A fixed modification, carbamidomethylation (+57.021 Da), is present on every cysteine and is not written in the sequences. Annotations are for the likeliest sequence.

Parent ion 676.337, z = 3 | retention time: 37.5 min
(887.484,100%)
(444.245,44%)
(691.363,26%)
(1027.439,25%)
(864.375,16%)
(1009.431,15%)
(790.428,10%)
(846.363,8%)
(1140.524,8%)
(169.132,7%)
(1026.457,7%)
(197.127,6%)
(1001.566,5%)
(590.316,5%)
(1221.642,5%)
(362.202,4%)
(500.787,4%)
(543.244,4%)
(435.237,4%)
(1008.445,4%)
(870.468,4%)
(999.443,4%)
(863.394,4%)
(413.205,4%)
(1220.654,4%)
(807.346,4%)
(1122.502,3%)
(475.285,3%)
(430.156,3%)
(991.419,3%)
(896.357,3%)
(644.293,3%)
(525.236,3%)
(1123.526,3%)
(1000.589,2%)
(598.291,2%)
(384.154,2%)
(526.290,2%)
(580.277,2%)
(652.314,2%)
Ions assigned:
362.202,y3 +SQK
475.285,y4 +L
590.316,y5 +D
691.363,y6 +T
790.428,y7 +V
887.484,y8 +P
444.245,y8++
500.787,y9++ +L
1220.654,y11 +GY
430.156,b5
543.244,b6 +I
644.293,b7 +T
807.346,b8 +Y
864.375,b9 +G
1027.439,b10 +Y
1140.524,b11 +L
870.468,y8-NH3
435.237,y8-H2O++
525.236,b6-H2O
846.363,b9-H2O
1009.431,b10-H2O
1122.502,b11-H2O
999.443,a10
169.132,internal-PV-CO
197.127,internal-PV
384.154,internal-YGY
413.205,internal-PVTD
526.290,internal-PVTDL
Likeliest peptide: AGN(deam)N(deam)AITYGYLPVTDLSQK
How sure: probable, 95%
Close rivals: none close
Mods: deamidation on N3 and deamidation on N4
Elemental formula: C90H139N21O32
Theoretical neutral mass: 2025.9895 Da
Share of listed intensity explained: 89%
Cleavages seen: 12 of 18
Order not shown by the fragments: A1-A5, S17-K19

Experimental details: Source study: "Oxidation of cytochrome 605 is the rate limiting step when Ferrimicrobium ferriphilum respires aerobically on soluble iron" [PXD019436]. Organism(s): Ferrimicrobium acidiphilum DSM 19497. The enzyme used for digestion was trypsin. The mass spectrometer used was Orbitrap Fusion, with HCD as the fragmentation method.